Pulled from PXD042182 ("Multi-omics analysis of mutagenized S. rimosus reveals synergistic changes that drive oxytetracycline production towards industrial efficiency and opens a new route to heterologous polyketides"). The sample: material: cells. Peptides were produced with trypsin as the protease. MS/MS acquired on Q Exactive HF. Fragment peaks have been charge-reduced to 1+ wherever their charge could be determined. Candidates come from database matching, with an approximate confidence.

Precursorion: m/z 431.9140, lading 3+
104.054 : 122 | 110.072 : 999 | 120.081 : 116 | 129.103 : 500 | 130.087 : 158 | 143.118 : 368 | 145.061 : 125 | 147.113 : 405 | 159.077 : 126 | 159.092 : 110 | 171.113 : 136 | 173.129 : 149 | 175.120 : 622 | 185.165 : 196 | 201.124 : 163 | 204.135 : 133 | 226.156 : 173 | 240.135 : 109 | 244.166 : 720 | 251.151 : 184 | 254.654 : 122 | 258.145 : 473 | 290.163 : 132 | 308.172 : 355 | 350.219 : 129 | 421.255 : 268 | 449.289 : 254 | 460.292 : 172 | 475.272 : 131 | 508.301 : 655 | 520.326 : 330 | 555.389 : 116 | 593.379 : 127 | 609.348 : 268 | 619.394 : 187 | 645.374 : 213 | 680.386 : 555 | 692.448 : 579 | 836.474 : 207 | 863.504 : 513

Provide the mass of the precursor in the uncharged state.
Using (m/z − 1.00728) × 3, the mass is 1292.720 Da.

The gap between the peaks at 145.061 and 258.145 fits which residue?
Difference 113.084, in line with leucine or isoleucine (L/I) (residue mass 113.084).

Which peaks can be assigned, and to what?
110.072: immonium H; 145.061: b2; 175.120: y1; 240.135: b3-H2O; 254.654: y4^2; 258.145: b3; 508.301: y4; 609.348: y5; 680.386: y6; 836.474: y8

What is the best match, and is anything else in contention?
{"SGLVTGVATPVHR": 0.99}

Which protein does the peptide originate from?
Proofreading thioesterase EntH (entH, A0ABY3Z9A1), residues 107 to 119.